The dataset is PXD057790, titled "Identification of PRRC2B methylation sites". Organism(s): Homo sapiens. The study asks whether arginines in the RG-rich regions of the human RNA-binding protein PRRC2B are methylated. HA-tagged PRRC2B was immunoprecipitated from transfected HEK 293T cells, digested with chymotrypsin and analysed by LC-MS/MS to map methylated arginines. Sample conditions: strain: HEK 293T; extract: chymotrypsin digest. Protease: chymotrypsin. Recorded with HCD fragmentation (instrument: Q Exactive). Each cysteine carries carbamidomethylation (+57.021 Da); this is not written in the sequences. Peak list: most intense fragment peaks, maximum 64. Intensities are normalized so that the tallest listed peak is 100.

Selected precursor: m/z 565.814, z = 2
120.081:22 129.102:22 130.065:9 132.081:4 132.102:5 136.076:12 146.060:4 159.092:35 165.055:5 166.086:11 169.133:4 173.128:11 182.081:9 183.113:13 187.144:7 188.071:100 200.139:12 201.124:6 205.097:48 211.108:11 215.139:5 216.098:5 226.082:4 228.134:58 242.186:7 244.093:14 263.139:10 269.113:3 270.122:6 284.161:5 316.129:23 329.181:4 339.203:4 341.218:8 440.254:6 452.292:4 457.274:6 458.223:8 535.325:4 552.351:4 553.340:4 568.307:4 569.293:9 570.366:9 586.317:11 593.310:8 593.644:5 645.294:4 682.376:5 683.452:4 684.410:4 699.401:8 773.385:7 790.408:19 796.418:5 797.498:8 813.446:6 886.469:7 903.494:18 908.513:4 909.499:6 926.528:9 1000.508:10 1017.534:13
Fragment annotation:
159.09	imm W
187.14	int TL-CO
200.14	a(2)
205.10	y(1)
211.11	b(2)-NH3
215.14	int TL
216.10	int NE-CO
226.08	int NE-H2O
228.13	b(2)
242.19	int IK
244.09	int NE
316.13	y(2)-H2O
329.18	int TLN
341.22	b(3)
452.29	b(4)-NH3
457.27	int NIKT
458.22	int TLNE
552.35	b(5)-H2O
553.34	b(5)-NH3
570.37	b(5)
645.29	y(5)-NH3
683.45	b(6)
773.39	y(6)-NH3
790.41	y(6)
797.50	b(7)
886.47	y(7)-NH3
903.49	y(7)
908.51	b(8)-H2O
909.50	b(8)-NH3
926.53	b(8)
1000.51	y(8)-NH3
1017.53	y(8)
Sequence: INIKTLNEW
Estimated confidence: 99%
Competing matches: none found
Modifications: none; Molecular formula: C52H83N13O15; Matched intensity: 53%; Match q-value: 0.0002; Source protein: Eukaryotic translation initiation factor 3 subunit D (EIF3D, O15371); Location: 391-399; Precursor neutral mass: 1129.613 Da; Stretches of unproven order: K4-T5